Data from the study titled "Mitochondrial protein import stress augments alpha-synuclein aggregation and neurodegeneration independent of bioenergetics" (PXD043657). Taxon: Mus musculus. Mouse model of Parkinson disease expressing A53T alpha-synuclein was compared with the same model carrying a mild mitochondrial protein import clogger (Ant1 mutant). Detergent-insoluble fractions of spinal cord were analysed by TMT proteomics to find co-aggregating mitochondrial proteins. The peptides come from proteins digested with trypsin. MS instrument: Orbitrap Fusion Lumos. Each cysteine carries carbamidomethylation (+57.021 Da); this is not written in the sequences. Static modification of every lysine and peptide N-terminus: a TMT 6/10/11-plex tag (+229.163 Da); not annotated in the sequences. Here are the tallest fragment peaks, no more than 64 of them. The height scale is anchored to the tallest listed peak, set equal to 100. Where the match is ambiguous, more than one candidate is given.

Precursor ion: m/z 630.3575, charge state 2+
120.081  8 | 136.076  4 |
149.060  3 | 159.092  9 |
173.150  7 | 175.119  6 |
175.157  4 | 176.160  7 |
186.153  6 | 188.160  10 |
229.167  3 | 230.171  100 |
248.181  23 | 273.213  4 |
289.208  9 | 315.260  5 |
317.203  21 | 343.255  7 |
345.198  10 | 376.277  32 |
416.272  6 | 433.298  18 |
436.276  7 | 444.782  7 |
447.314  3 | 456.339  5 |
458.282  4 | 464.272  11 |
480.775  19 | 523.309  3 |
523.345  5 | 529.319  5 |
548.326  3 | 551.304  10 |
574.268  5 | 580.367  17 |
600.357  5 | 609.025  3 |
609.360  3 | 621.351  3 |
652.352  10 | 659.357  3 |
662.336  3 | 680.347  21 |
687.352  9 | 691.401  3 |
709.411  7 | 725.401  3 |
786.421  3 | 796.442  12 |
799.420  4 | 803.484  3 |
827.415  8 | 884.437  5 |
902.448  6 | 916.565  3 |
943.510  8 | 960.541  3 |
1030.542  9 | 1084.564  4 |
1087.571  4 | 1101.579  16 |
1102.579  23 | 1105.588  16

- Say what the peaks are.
  376.277	y1 +K
433.298	y2 +G
580.367	y3 +F
709.411	y4 +E
796.442	y5 +S
943.510	y6 +F
317.203	b1 +S
464.272	b2 +F
551.304	b3 +S
680.347	b4 +E
827.415	b5 +F
884.437	b6 +G
416.272	y2-NH3
691.401	y4-H2O
662.336	b4-H2O
289.208	a1
436.276	a2
523.309	a3
652.352	a4
799.420	a5
621.351	parent-H2O^2
120.081	immonium F
230.171	tag ion

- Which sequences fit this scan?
  SFSEFGK (99%)
Probably co-isolated: DLAALGDK/2 at m/z 630.88, with b2 458.282, b3 529.319, y3 548.326, b4 600.357, y6 803.484, y7 916.565